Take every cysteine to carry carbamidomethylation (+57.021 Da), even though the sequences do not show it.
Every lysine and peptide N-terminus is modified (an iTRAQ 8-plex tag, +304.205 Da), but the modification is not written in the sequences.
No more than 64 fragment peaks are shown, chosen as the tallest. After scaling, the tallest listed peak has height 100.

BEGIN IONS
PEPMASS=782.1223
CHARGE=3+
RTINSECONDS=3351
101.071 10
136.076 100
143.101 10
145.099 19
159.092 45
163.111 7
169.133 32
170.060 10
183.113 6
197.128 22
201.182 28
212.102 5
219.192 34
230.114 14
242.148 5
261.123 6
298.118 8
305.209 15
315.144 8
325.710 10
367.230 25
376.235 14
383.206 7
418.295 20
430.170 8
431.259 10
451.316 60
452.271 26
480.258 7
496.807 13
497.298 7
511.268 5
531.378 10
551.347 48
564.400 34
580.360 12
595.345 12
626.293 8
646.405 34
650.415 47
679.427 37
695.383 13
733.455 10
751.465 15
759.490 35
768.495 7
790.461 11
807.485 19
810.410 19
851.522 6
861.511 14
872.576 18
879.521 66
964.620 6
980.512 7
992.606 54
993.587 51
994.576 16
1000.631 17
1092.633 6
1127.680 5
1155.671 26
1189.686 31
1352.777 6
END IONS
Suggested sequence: FVVTQLYPVWQDLK
Estimated confidence: confident
Explained intensity: 61%; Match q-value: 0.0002; Source protein: Gamma-interferon-inducible lysosomal thiol reductase (C7M84_018780, A0A423SGN1); Species: Penaeus vannamei; Order not shown by the fragments: F1-V2, V9-W10
What each peak is: 451.316 y1, 564.400 y2, 679.427 y3, 807.485 y4, 1092.633 y6, 1189.686 y7, 595.345 y7^2+, 551.347 b2, 650.415 b3, 751.465 b4, 879.521 b5, 992.606 b6, 1155.671 b7, 790.461 y4-17, 733.455 b4-18, 861.511 b5-18, 851.522 a5, 1127.680 a7, 169.133 internal PV-28, 197.128 internal PV, 212.102 internal TQ-18, 230.114 internal TQ, 242.148 internal QL, 261.123 internal YP, 315.144 internal WQ, 383.206 internal PVW, 430.170 internal WQD, 511.268 internal PVWQ, 626.293 internal PVWQD, 101.071 Q immonium, 136.076 Y immonium, 159.092 W immonium, 305.209 tag ion
Probably mixed in: IIDLLQYDSGLDDEK/3 at m/z 782.42, with 531.378 b2, 580.360 y2, 646.405 b3, 695.383 y3, 759.490 b4, 810.410 y4, 872.576 b5, 980.512 y6, 1000.631 b6

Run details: Derived from Penaeus vannamei. Sample conditions: material: hepatopancreas; treatment: white spot syndrome virus infection; time: 12 h post infection. The proteins were cleaved with trypsin. Instrument | Q Exactive HF.